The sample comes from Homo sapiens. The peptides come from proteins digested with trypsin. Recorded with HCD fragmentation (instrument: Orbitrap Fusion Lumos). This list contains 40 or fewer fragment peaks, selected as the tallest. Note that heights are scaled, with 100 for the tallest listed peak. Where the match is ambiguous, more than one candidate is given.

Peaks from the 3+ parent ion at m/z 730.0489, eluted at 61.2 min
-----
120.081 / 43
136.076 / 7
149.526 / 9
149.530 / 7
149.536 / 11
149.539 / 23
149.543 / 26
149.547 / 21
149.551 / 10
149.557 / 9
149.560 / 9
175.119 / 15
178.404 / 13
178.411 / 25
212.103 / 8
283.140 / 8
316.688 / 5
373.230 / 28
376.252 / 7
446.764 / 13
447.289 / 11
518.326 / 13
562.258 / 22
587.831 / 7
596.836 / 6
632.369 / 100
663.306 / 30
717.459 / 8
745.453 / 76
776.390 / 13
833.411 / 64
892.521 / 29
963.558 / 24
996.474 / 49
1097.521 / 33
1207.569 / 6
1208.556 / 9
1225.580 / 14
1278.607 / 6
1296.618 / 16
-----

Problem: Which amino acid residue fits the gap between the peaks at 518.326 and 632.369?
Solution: Taking the difference yields 114.043, in agreement with asparagine (N), residue mass 114.043.

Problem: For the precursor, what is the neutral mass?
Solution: 2187.125 Da, i.e. (m/z − 1.00728) × 3.

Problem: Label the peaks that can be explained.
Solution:
175.119  y1
562.258  y5
663.306  y6
776.390  y7
833.411  y8
996.474  y9
1097.521  y10
1225.580  y11
1296.618  y12
376.252  b1
447.289  b2
518.326  b3
632.369  b4
745.453  b5
892.521  b6
963.558  b7
1207.569  y11-H2O
1208.556  y11-NH3
1278.607  y12-H2O
717.459  a5
120.081  Imm-F
136.076  Imm-Y

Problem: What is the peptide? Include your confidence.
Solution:
- (tmtpro)-AAANLFAQTYGLTGSQDR [99%]

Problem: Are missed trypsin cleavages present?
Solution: The peptide contains none.

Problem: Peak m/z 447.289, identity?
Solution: The ion observed at m/z 447.289 is b2. It represents the first 2 residues (AA), charge 1+.

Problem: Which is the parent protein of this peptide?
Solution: Ubiquitin-like modifier-activating enzyme 1 (UBA1, P22314), residues 767 to 784.